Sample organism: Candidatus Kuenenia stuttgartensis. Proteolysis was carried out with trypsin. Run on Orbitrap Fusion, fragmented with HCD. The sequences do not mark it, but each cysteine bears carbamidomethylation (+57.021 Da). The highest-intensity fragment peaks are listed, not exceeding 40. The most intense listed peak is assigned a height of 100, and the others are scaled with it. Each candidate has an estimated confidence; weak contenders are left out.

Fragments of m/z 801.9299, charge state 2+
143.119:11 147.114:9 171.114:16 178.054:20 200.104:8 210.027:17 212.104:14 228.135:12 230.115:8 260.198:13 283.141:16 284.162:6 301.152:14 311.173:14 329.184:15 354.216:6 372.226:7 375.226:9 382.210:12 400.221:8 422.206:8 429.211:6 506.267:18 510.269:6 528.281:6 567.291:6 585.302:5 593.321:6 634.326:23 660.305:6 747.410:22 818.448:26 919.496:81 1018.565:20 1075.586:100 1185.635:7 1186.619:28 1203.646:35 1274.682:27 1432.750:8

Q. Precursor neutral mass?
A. M = (m/z − 1.00728) × 2 = 1601.845 Da.

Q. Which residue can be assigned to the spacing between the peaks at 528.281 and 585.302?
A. A difference of 57.021 is observed; it matches glycine (G), residue mass 57.021.

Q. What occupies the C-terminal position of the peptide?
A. Lysine, i.e. K.

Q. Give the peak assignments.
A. 147.114 is y1; 260.198 is y2; 375.226 is y3; 506.267 is y4; 634.326 is y5; 747.410 is y6; 818.448 is y7; 919.496 is y8; 1018.565 is y9; 1075.586 is y10; 1203.646 is y11; 1274.682 is y12; 1432.750 is y14; 171.114 is b2; 228.135 is b3; 329.184 is b4; 400.221 is b5; 528.281 is b6; 585.302 is b7; 1185.635 is y11-18; 1186.619 is y11-17; 593.321 is y11-18^2; 311.173 is b4-18; 382.210 is b5-18; 510.269 is b6-18; 567.291 is b7-18; 143.119 is a2; 372.226 is a5; 200.104 is int(AQ); 212.104 is int(AGT-18); 230.115 is int(AGT); 283.141 is int(TAQ-18); 301.152 is int(TAQ)

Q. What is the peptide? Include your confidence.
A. VAGTAQGVTALQMDIK 99%

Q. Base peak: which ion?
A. m/z 1075.586 is due to y10, that is, the last 10 residues (GVTALQMDIK), charge 1+.

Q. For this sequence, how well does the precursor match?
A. From the calculated m/z, 801.9296, an error of +0.3 ppm follows.